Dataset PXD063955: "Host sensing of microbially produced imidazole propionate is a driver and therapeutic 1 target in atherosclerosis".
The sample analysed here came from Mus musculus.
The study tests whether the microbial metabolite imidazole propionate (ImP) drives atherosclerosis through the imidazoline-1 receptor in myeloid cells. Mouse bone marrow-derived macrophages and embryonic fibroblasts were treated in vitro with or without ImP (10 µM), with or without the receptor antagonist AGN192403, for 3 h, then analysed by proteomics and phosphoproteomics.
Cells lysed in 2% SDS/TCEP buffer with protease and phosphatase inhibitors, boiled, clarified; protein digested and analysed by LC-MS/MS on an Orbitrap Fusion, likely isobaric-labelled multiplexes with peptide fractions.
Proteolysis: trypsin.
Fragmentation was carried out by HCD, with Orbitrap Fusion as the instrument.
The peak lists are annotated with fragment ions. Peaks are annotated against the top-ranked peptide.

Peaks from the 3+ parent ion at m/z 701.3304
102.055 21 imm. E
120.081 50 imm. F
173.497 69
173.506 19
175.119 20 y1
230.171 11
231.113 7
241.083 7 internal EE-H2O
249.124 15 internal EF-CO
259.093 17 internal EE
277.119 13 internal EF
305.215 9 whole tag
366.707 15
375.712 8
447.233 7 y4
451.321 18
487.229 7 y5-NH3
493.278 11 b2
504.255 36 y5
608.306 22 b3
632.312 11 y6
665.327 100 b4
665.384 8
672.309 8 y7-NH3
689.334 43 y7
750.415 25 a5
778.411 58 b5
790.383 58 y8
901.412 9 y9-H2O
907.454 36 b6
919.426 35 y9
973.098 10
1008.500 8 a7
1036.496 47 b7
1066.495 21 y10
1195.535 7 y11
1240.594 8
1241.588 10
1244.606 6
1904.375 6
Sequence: [+304.2071]-GMDGIEEFETGQGGSQR
Estimated confidence: 99%
PTMs: a TMTpro tag on the N-terminus
Calculated mass: 2100.9707 Da
Protein match: Condensin complex subunit 1 (Ncapd2, Q8K2Z4)
Position in protein: 1286-1302
Taxon: Mus musculus
Measured neutral mass: 2100.969 Da
Order not fixed by the main ion series: G1-M2, G14-Q16